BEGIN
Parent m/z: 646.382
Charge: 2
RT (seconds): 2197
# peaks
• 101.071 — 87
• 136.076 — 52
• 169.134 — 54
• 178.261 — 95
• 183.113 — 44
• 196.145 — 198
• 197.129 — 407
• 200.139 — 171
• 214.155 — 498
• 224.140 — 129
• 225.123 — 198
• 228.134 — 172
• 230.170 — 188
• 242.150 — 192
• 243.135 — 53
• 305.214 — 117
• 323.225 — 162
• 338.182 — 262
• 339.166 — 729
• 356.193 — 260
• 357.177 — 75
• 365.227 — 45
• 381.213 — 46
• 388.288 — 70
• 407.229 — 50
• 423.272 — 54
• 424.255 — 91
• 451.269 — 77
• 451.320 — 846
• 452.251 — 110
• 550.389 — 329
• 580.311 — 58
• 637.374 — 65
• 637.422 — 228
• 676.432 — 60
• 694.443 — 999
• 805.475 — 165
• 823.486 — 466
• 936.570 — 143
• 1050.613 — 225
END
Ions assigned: 451.320 = y1; 550.389 = y2; 637.422 = y3; 694.443 = y4; 823.486 = y5; 936.570 = y6; 1050.613 = y7; 242.150 = b2; 356.193 = b3; 676.432 = y4-H2O; 805.475 = y5-H2O; 224.140 = b2-H2O; 225.123 = b2-NH3; 338.182 = b3-H2O; 339.166 = b3-NH3; 451.269 = b4-H2O; 452.251 = b4-NH3; 580.311 = b5-H2O; 101.071 = a1; 214.155 = a2; 637.374 = parent-H2O++; 200.139 = int(IN-CO); 228.134 = int(IN); 243.135 = int(LE); 357.177 = int(NLE); 305.214 = cleaved tag
Likeliest peptide: QINLEGSVK(+304.21) [99%]
Modified residues: a TMTpro tag on K9 | Theoretical neutral mass: 1290.7468 Da | Intensity explained: 81% | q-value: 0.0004 | Source protein: Caveolae-associated protein 2 (Cavin2, Q63918) | Residues: 83-91 | Taxon: Mus musculus

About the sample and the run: Biological source: Mus musculus. The sample: material: heart. Digested with trypsin. The instrument in this experiment was Orbitrap Fusion Lumos; ions were fragmented by HCD.